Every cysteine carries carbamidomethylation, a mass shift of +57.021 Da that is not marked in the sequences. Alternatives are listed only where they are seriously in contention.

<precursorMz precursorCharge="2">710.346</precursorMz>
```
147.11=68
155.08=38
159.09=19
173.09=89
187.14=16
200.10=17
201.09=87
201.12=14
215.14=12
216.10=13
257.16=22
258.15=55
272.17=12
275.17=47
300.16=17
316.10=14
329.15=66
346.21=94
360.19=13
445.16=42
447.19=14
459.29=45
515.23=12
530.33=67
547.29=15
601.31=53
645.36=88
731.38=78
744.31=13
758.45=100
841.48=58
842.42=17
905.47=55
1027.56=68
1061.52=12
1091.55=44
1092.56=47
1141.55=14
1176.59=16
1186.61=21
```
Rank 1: AEQWM(+15.99)LDALAQK - 0.45 / AEQWM(+15.99)IDALAQK - 0.45
Mass alone cannot separate the I and L versions.
Labelled peaks for the leading candidate: 147.11 -> y1; 159.09 -> immonium W; 173.09 -> a2; 200.10 -> internal-AQ; 201.09 -> b2; 257.16 -> y2-H2O; 258.15 -> y2-NH3; 275.17 -> y2; 300.16 -> internal-LDA; 329.15 -> b3; 346.21 -> y3; 447.19 -> internal-M(+15.99)LDA; 459.29 -> y4; 515.23 -> b4; 530.33 -> y5; 601.31 -> y10-H2O++; 645.36 -> y6; 758.45 -> y7; 841.48 -> y8-CH4SO; 905.47 -> y8; 1027.56 -> y9-CH4SO; 1091.55 -> y9; 1092.56 -> y9 M+1

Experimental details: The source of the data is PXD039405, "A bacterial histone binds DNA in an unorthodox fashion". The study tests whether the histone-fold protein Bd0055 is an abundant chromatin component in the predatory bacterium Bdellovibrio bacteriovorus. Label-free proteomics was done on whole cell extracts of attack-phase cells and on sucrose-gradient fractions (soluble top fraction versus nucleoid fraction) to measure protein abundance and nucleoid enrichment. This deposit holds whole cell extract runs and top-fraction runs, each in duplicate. Sample conditions: organism: Bdellovibrio bacteriovorus; material: cells; extract: whole cell extract; method: Q Exactive, HCD, 120 min gradient. Digestion protease: trypsin. Fragmentation = HCD.